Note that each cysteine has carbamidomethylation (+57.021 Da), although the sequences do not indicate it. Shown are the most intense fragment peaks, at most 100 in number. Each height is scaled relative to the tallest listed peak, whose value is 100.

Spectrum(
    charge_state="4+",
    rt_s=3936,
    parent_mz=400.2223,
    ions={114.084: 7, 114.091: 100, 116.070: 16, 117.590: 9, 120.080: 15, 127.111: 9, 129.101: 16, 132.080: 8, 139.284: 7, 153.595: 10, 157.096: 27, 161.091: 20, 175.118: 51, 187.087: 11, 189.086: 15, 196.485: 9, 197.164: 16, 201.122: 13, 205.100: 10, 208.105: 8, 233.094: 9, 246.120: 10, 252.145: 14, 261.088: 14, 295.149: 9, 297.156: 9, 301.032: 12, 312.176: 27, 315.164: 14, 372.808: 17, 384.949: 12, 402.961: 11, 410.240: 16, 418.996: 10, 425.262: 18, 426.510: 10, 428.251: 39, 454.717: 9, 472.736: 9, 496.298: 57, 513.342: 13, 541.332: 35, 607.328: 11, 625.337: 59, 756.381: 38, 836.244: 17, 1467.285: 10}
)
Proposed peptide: KADLLLSTMEALHR
Match probability: 99%
PTMs: none
Formula: C69H120N20O21S
Mass error: -3.5 ppm
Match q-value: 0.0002
Species: Nitrospira moscoviensis
Annotated peaks:
175.118,y1
312.176,y2
425.262,y3
496.298,y4
625.337,y5
756.381,y6
472.736,y8^2
315.164,b3
428.251,b4
541.332,b5
295.149,y2-NH3
607.328,y5-H2O
297.156,b3-H2O
410.240,b4-H2O
161.091,int ST-CO
189.086,int ST
201.122,int LS
205.100,int TM-CO
233.094,int TM
261.088,int ME

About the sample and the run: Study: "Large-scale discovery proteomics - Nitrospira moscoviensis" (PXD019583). Taxonomy: Nitrospira moscoviensis. Sample conditions: run type: fraction series; strain: M-1; genome: NZ_CP011801.1; material: cells; medium: NOB mineral salts medium with nitrite; setting: membrane bioreactor, steady state; extract: soluble protein fraction, high pH reversed-phase fractionated; fraction: high pH fraction 7. Digest: trypsin. Instrument for these spectra: Q Exactive.